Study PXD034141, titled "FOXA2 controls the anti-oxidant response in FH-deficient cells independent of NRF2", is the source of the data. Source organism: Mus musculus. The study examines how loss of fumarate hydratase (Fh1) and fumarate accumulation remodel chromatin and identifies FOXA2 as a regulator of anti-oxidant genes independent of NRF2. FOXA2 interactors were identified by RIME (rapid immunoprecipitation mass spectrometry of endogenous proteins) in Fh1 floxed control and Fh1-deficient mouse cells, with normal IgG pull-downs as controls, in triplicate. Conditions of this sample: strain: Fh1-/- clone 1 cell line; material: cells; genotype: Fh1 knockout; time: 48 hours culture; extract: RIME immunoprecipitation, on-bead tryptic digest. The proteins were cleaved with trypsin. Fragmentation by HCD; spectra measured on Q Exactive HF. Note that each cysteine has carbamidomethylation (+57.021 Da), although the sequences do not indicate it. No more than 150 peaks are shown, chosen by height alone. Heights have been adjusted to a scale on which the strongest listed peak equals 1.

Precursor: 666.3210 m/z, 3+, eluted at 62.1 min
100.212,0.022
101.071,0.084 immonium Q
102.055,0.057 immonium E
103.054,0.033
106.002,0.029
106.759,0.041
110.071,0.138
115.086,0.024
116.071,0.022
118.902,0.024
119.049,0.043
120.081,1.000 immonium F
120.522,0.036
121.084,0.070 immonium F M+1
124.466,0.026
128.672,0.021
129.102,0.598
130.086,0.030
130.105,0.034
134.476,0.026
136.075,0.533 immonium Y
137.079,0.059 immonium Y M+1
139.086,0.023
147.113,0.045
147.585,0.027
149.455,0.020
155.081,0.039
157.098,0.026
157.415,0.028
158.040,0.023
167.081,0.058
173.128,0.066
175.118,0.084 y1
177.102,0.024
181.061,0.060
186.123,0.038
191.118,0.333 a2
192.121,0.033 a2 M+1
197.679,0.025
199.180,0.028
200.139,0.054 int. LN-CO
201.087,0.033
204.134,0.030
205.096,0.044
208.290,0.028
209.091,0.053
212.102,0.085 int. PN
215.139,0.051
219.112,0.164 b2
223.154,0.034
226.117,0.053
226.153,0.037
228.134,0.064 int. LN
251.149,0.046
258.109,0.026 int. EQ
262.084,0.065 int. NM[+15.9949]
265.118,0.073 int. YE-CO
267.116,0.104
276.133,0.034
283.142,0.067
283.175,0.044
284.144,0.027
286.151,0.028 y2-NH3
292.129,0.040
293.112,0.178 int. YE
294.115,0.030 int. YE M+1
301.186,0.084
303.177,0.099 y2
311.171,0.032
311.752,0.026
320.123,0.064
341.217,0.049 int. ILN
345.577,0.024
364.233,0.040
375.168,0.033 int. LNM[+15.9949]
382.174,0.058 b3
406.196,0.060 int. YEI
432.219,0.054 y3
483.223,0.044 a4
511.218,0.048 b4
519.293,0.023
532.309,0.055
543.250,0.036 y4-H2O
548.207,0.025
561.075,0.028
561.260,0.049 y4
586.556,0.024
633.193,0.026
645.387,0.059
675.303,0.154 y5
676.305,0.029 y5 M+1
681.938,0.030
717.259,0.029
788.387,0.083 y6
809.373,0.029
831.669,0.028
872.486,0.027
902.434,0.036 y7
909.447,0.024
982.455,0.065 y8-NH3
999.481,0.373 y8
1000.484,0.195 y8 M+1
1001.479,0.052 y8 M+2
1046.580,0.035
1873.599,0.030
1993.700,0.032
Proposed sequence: AFYEILNM[+15.9949]PNLNEEQR - confident
Molecular formula: C87H133N23O29S; Calculated mass: 1995.9360 Da; Precursor error: +2.6 ppm; Bonds covered: 11 of 15; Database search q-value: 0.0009; Protein's organism: Staphylococcus aureus; Termini: one end was not made by the enzyme; Residues the ladder does not order: A1-F2, I5-M8